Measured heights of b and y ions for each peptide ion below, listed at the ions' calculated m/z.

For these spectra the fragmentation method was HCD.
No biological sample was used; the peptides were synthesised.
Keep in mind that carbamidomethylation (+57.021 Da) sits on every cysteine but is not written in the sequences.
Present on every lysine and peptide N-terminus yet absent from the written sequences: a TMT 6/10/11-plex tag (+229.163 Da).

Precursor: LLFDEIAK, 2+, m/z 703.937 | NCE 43
- 343.254 <100.0%> [b1]
- 376.276 <55.0%> [y1]
- 447.313 <41.0%> [y2]
- 456.338 <58.0%> [b2]
- 560.397 <22.0%> [y3]
- 603.407 <21.0%> [b3]
- 689.440 <50.0%> [y4]
- 718.434 <64.0%> [b4]
- 804.466 <32.0%> [y5]
- 847.476 <20.0%> [b5]
- 951.535 <16.0%> [y6]
- 960.560 <6.0%> [b6]
- 1064.619 <8.0%> [y7]

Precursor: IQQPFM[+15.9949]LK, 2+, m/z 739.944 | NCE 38
- 343.254 <98.8%> [b1]
- 376.276 <69.4%> [y1]
- 440.762 <3.5%> [y5++]
- 471.313 <97.7%> [b2]
- 489.360 <36.5%> [y2]
- 599.371 <100.0%> [b3]
- 636.395 <5.9%> [y3]
- 696.424 <4.7%> [b4]
- 783.464 <2.4%> [y4]
- 843.493 <15.3%> [b5]
- 880.516 <18.8%> [y5]
- 990.528 <3.5%> [b6]
- 1008.575 <3.5%> [y6]
- 1103.612 <3.5%> [b7]
- 1136.634 <4.7%> [y7]

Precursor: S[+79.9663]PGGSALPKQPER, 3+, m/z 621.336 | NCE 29
- 175.119 <14.0%> [y1]
- 397.169 <52.0%> [b1]
- 401.214 <5.0%> [y3]
- 492.295 <18.0%> [y6++]
- 529.273 <1.0%> [y4]
- 548.837 <5.0%> [y7++]
- 551.243 <2.0%> [b3]
- 584.356 <6.0%> [y8++]
- 608.264 <2.0%> [b4]
- 627.872 <5.0%> [y9++]
- 656.383 <6.0%> [y10++]
- 667.368 <2.0%> [b9++]
- 684.893 <2.0%> [y11++]
- 695.296 <1.0%> [b5]
- 731.397 <4.0%> [b10++]
- 733.420 <100.0%> [y12++]
- 766.333 <3.0%> [b6]
- 844.445 <8.0%> [b12++]
- 879.417 <4.0%> [b7]
- 983.584 <7.0%> [y6]

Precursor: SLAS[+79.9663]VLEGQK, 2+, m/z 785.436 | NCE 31
- 317.202 <80.0%> [b1]
- 376.276 <92.0%> [y1]
- 430.286 <79.0%> [b2]
- 501.323 <64.0%> [b3]
- 504.334 <15.0%> [y2]
- 561.356 <100.0%> [y3]
- 690.398 <51.0%> [y4]
- 803.482 <56.0%> [y5]
- 880.474 <6.0%> [b6]
- 902.551 <29.0%> [y6]
- 1009.517 <4.0%> [b7]

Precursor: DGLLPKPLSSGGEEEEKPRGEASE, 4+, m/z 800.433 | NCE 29
- 148.060 <6.0%> [y1]
- 235.092 <7.0%> [y2]
- 345.197 <24.0%> [b1]
- 402.219 <8.0%> [b2]
- 515.303 <36.0%> [b3]
- 541.852 <100.0%> [b6++]
- 551.806 <27.0%> [y8++]
- 590.379 <3.0%> [b7++]
- 616.328 <20.0%> [y9++]
- 628.387 <45.0%> [b4]
- 646.921 <17.0%> [b8++]
- 680.849 <19.0%> [y10++]
- 690.437 <10.0%> [b9++]
- 733.953 <4.0%> [b10++]
- 745.348 <29.0%> [y7]
- 762.464 <4.0%> [b11++]
- 790.974 <4.0%> [b12++]
- 818.795 <28.0%> [b17+++]
- 838.402 <4.0%> [y13++]
- 855.496 <15.0%> [b13++]
- 857.782 <39.0%> [y20+++]
- 866.913 <5.0%> [y14++]
- 895.476 <7.0%> [y21+++]
- 910.429 <10.0%> [y15++]
- 920.017 <10.0%> [b14++]
- 952.178 <12.0%> [y23+++]
- 953.945 <13.0%> [y16++]
- 984.538 <6.0%> [b15++]
- 1049.059 <6.0%> [b16++]
- 1059.013 <42.0%> [y18++]
- 1286.169 <5.0%> [y20++]

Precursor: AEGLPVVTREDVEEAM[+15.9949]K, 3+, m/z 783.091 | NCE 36
- 301.207 <19.0%> [b1]
- 376.276 <33.3%> [y1]
- 430.250 <28.6%> [b2]
- 487.271 <28.6%> [b3]
- 576.851 <9.5%> [b9++]
- 594.348 <4.8%> [y3]
- 600.355 <76.2%> [b4]
- 641.372 <9.5%> [b10++]
- 697.408 <4.8%> [b5]
- 698.885 <100.0%> [b11++]
- 723.391 <9.5%> [y4]
- 748.420 <9.5%> [b12++]
- 796.477 <42.8%> [b6]
- 812.941 <23.8%> [b13++]
- 852.433 <9.5%> [y5]
- 874.458 <9.5%> [y13++]
- 877.462 <23.8%> [b14++]
- 895.545 <23.8%> [b7]
- 912.981 <14.3%> [b15++]
- 951.502 <14.3%> [y6]
- 959.511 <4.8%> [y15++]
- 986.498 <4.8%> [b16++]
- 996.593 <4.8%> [b8]
- 1066.529 <4.8%> [y7]

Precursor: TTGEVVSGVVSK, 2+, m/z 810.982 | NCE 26
- 331.218 <56.0%> [b1]
- 376.276 <44.0%> [y1]
- 432.266 <32.0%> [b2]
- 463.308 <79.0%> [y2]
- 489.287 <14.0%> [b3]
- 562.376 <58.0%> [y3]
- 618.330 <74.0%> [b4]
- 661.445 <12.0%> [y4]
- 717.398 <80.0%> [b5]
- 718.466 <44.0%> [y5]
- 805.498 <100.0%> [y6]
- 816.466 <83.0%> [b6]
- 903.498 <39.0%> [b7]
- 904.567 <73.0%> [y7]
- 960.520 <22.0%> [b8]
- 1003.635 <40.0%> [y8]
- 1059.588 <46.0%> [b9]
- 1132.677 <9.0%> [y9]
- 1158.657 <42.0%> [b10]
- 1189.699 <27.0%> [y10]
- 1245.689 <17.0%> [b11]
- 1290.747 <41.0%> [y11]